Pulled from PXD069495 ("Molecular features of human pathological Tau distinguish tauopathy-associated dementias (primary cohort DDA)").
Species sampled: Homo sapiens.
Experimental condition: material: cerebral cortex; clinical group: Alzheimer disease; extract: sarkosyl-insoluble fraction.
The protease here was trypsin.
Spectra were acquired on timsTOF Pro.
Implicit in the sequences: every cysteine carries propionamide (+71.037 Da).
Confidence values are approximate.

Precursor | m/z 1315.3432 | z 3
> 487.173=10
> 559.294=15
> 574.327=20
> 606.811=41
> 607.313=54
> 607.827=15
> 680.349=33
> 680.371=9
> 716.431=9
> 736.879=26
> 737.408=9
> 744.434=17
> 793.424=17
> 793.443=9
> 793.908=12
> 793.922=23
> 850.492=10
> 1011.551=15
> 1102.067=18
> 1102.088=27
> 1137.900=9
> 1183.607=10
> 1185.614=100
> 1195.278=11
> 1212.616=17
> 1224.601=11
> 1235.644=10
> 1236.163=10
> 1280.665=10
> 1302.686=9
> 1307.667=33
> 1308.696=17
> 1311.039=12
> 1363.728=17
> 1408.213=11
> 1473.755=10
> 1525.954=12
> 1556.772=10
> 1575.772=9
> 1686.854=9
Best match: IELCPPGKRFM[Oxidation]ITMVASFVAMAGQFLM[Oxidation]PGLAALCR, very weak; or IELCPPGKRFM[Oxidation]ITMVASFVAM[Oxidation]AGQFLMPGLAALCR, very weak; or LAPPEVPQTYQDTALVLWKPGDSRAPCTYTLERR as its M+1 isotope, very weak
Neutral mass: 3943.008 Da
Peak identities for the first candidate: b11 2+ = 680.349 | b12 2+ = 736.879 | b13-NH3 = 1556.772 | b14-H2O = 1686.854